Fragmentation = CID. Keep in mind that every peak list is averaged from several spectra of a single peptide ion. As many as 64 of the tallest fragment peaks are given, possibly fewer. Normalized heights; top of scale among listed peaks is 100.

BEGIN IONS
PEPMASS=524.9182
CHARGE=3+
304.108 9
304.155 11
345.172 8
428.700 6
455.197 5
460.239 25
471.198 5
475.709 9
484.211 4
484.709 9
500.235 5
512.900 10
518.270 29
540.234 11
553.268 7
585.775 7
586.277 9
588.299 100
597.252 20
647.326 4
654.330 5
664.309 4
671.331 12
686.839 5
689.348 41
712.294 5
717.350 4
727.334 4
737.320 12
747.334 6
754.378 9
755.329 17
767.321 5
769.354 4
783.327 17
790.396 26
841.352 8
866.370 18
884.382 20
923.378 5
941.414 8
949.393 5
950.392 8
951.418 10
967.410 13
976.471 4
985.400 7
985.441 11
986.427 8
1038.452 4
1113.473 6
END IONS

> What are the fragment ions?
304.155 is y2 +ER | 460.239 is y4 +GV | 588.299 is y6 +AG | 689.348 is y7 +T | 345.172 is y7^2+ | 790.396 is y8 +T | 976.471 is y9 +W | 304.108 is b3 +DST | 540.234 is b5 +VH | 597.252 is b6 +G | 783.327 is b7 +W | 884.382 is b8 +T | 985.441 is b9 +T | 1113.473 is b11 +AG | 500.235 is y5-NH3 | 671.331 is y7-H2O | 866.370 is b8-H2O | 967.410 is b9-H2O | 484.211 is b9-H2O^2+ | 1038.452 is b10-H2O | 755.329 is a7

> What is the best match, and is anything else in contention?
DSTVHGWTTAGGVER
Estimated confidence: 99%

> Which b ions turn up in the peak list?
b3, b5, b6, b7, b8, b9 and b11.

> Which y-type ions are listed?
y2, y4, y6, y7, y8 and y9.